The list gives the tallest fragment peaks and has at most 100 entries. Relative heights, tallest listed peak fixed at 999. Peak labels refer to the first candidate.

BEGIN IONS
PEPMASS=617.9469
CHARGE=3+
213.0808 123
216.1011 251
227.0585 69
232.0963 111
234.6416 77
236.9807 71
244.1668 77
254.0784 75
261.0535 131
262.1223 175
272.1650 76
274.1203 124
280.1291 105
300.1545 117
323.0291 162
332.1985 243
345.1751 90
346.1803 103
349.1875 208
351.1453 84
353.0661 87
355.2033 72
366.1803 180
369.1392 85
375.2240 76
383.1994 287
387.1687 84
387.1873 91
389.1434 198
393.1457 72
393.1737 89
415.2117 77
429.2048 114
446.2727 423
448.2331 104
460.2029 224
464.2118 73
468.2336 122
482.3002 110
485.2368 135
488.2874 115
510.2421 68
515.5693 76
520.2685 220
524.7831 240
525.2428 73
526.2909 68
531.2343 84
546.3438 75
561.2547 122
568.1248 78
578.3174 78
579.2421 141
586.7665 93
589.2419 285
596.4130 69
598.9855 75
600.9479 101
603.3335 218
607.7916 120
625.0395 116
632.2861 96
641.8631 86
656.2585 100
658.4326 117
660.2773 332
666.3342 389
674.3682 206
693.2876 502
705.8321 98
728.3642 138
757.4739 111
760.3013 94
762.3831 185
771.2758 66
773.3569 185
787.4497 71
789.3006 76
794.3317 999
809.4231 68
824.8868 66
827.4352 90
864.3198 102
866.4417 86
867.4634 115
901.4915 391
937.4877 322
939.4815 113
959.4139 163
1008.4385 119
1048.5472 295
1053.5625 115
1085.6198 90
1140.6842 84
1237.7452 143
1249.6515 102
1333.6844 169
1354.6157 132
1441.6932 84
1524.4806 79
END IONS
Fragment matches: 274.12 (b2); 300.15 (int LAD); 349.19 (y3); 387.19 (int ADVT); 460.20 (b3); 464.21 (y4); 531.23 (y10-H2O^2); 579.24 (y5); 589.24 (b4); 632.29 (y12^2); 660.28 (b5); 693.29 (y6); 773.36 (b6); 794.33 (y7); 959.41 (b8); 1008.44 (y9)
Leading candidate: C[Carbamidomethyl]LWEALADVTNDDMAK - 99%
Theoretical neutral mass: 1850.8179 Da | Mass error: +0.5 ppm | Explained intensity: 26% | Bond coverage: 12 of 15 | Taxon: Saccharomyces cerevisiae | Neutral mass: 1850.819 Da | Stretches of unproven order: C1-L2, M14-K16

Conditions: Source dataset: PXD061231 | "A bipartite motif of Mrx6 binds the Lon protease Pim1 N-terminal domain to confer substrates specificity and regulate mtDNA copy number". The sample comes from Saccharomyces cerevisiae. The sample: material: mitochondria. Protease used: trypsin. Acquired on impact II. Peaks come from MaxQuant's processed lists, in which most multiply charged fragments are given as 1+.